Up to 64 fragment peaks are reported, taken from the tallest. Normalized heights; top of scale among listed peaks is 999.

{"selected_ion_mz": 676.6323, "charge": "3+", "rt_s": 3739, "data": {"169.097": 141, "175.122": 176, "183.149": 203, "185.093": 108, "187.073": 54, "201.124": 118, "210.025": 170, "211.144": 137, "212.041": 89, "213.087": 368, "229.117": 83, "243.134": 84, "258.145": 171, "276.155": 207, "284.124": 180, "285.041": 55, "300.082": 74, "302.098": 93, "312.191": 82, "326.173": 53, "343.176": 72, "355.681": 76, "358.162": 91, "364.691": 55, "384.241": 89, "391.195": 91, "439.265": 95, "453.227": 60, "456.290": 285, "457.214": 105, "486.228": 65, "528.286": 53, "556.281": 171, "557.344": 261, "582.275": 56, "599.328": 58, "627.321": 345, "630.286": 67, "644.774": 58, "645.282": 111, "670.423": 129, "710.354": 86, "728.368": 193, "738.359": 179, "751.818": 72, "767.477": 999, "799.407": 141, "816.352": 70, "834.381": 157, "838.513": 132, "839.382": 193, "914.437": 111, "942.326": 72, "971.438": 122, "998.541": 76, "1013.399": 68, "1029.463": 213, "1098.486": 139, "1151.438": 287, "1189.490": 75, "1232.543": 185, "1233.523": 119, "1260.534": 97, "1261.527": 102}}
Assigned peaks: y2 276.155; b3 284.124; y2-H2O 258.145; y8 834.381; b2 169.097; y9 971.438; b12-H2O 1233.523; y14 2+ 751.818; y15 2+ 816.352; y9 2+ 486.228; y12 2+ 644.774
Call: APDLEVDGEMHGDSALDEK
Assignment confidence: 0.90
Modified residues: none; Theoretical neutral mass: 2026.8790 Da; Error: -1.9 ppm; Explained intensity: 15%; Cleavages seen: 8 of 18; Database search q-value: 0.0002; Residues the ladder does not order: A1-P2, V6-D7, G8-M10, G12-D17, E18-K19
Likely also present: RADNVATADDC(+57.02)APLTPALR, charge 3, m/z 676.34; its peaks: y4 456.290; b4 457.214; b5 556.281; y5 557.344; b6 627.321; y6 670.423; b7 728.368; y7 767.477; b8 799.407; y8 838.513; b9 914.437; y9 998.541; b10 1029.463; b11 1189.490; b12 1260.534

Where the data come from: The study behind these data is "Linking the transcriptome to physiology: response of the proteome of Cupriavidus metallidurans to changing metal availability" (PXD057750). The sample under study is from Cupriavidus metallidurans CH34. Recorded for this sample: medium: Tris-buffered mineral salt medium with sodium gluconate. The peptides result from digestion with trypsin. Run on Orbitrap Exploris 480, fragmented with HCD.